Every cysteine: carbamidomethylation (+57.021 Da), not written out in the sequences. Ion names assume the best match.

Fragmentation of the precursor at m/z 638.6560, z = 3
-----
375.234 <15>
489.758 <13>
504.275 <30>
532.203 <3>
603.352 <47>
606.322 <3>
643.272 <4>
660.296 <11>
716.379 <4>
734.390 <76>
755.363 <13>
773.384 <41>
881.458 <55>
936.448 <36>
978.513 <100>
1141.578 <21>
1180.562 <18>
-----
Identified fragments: 375.23 is y3 | 489.76 is y8^2 | 504.28 is y4 | 532.20 is b5 | 603.35 is y5 | 643.27 is b6-NH3 | 660.30 is b6 | 716.38 is y6-H2O | 734.39 is y6 | 755.36 is b7-H2O | 773.38 is b7 | 881.46 is y7 | 936.45 is b8 | 978.51 is y8 | 1141.58 is y9 | 1180.56 is b10
Candidate peptides: {"SDQSNKIYPFMVELSR": "99%"}
Modified residues: none; Intensity explained: 99%; Precursor neutral mass: 1912.946 Da; Order not fixed by the main ion series: S1-N5, L14-R16

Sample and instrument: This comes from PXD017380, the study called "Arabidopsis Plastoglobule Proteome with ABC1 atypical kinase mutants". Material from Arabidopsis thaliana was analysed. Thylakoids pelleted from leaf homogenate; plastoglobules released by sonication and floated on sucrose, lyophilized; SDS-PAGE, lanes cut into 7 or 9 slices, in-gel trypsin digestion; label-free nano-LC-MS/MS on Q Exactive. The sample: strain: Col-0; time: 2.5 weeks growth; medium: soil, 16 hour photoperiod. Proteins were digested with trypsin. These spectra were measured on Q Exactive.